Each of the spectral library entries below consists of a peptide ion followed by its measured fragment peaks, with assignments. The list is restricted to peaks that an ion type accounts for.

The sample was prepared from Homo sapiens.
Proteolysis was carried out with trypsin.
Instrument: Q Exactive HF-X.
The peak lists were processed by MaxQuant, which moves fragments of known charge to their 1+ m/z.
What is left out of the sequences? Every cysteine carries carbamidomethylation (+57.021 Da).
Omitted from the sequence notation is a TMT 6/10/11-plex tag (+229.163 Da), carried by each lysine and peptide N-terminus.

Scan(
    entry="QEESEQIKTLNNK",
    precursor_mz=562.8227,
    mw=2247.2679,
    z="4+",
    msms=[(101.071,0.09,"Imm-Q"),(102.055,0.26,"Imm-E"),(230.171,1.00,"tag ion"),(358.230,0.12,"b_1"),(376.277,0.24,"y_1"),(487.273,0.12,"b_2"),(490.320,0.07,"y_2"),(587.336,0.06,"y_3-17"),(604.363,0.32,"y_3"),(616.315,0.21,"b_3"),(644.925,0.10,"y_7^2"),(685.338,0.10,"b_4-18"),(703.348,0.11,"b_4"),(708.954,0.07,"y_8^2"),(715.898,0.09,"b_8^2"),(832.394,0.07,"b_5"),(960.452,0.12,"b_6"),(1175.754,0.22,"y_6")]
)
Certainty: 99%

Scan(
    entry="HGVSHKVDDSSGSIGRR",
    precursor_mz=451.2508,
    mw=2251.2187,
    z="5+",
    msms=[(110.072,0.60,"Imm-H"),(112.087,0.07,"Imm-R-17"),(158.093,0.04,"y_1-17"),(175.119,0.40,"y_1"),(184.119,0.16,"b_1^2"),(197.104,0.10,"internal SH-28"),(212.630,0.06,"b_2^2"),(225.099,0.07,"internal SH"),(230.171,1.00,"tag ion"),(231.062,0.04,"internal DD"),(367.230,0.13,"b_1"),(371.216,0.09,"y_3-17"),(424.252,0.30,"b_2"),(484.300,0.05,"y_4-17"),(495.325,0.10,"a_3"),(523.321,0.23,"b_3"),(544.330,0.09,"b_6-17^2"),(572.364,0.05,"internal KVD"),(582.358,0.11,"a_4"),(592.341,0.09,"b_4-18"),(610.353,0.26,"b_4"),(628.352,0.08,"y_6-17"),(715.386,0.04,"y_7-17"),(719.417,0.17,"a_5"),(729.401,0.05,"b_5-18"),(732.412,0.06,"y_7"),(747.409,0.11,"b_5"),(801.434,0.05,"y_8-18"),(819.444,0.47,"y_8"),(934.472,0.26,"y_9"),(1049.500,0.18,"y_10"),(1104.671,0.12,"b_6"),(1148.568,0.20,"y_11"),(1433.791,0.06,"b_9"),(1505.827,0.31,"y_12"),(1642.885,0.09,"y_13"),(1729.917,0.13,"y_14")]
)
Certainty: 99%

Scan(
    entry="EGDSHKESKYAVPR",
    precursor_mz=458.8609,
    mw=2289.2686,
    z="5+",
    msms=[(110.072,0.53,"Imm-H"),(136.076,0.05,"Imm-Y"),(175.119,0.22,"y_1"),(230.171,1.00,"tag ion"),(255.146,0.11,"y_2-17"),(272.172,0.08,"y_2"),(359.212,0.05,"b_1"),(416.235,0.05,"b_2"),(442.278,0.10,"y_4"),(531.263,0.51,"b_3"),(605.338,0.06,"y_5"),(618.295,0.19,"b_4"),(962.600,0.08,"y_6"),(1049.632,0.20,"y_7"),(1178.674,0.32,"y_8"),(1535.935,0.58,"y_9"),(1672.990,0.12,"y_10"),(1760.022,0.11,"y_11")]
)
Certainty: 99%

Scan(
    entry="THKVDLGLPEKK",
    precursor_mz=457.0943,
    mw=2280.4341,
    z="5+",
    msms=[(110.071,0.04,"Imm-H"),(230.171,0.38,"tag ion"),(234.643,0.10,"b_2^2"),(331.219,0.04,"b_1"),(358.266,0.11,"y_1-18"),(376.277,0.08,"y_1"),(733.536,0.15,"y_2"),(797.542,0.08,"a_3"),(825.537,0.28,"b_3"),(844.568,0.02,"y_3-18"),(862.579,0.21,"y_3"),(896.612,0.05,"a_4"),(924.606,0.06,"b_4"),(941.629,0.03,"y_4-18"),(959.631,1.00,"y_4"),(1039.633,0.91,"b_5"),(1072.716,0.03,"y_5"),(1129.738,0.05,"y_6"),(1152.717,0.09,"b_6"),(1181.743,0.03,"a_7"),(1209.739,0.43,"b_7")]
)
Certainty: 99%

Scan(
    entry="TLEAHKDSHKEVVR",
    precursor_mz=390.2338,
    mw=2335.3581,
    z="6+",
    msms=[(102.055,0.12,"Imm-E"),(110.071,1.00,"Imm-H"),(175.119,0.19,"y_1"),(230.171,0.99,"tag ion"),(274.188,0.04,"y_2"),(287.192,0.07,"y_5^3"),(303.224,0.10,"a_1"),(373.257,0.06,"y_3"),(444.302,0.17,"b_2"),(573.346,0.11,"b_3"),(582.357,0.07,"internal SHK"),(599.842,0.05,"y_8^2"),(610.352,0.07,"internal HKD"),(859.559,0.17,"y_5"),(996.616,0.14,"y_6"),(1003.591,0.06,"y_13^2"),(1083.649,0.15,"y_7"),(1555.935,0.11,"y_9"),(1692.993,0.10,"y_10"),(1875.063,0.03,"y_12-18")]
)
Certainty: 99%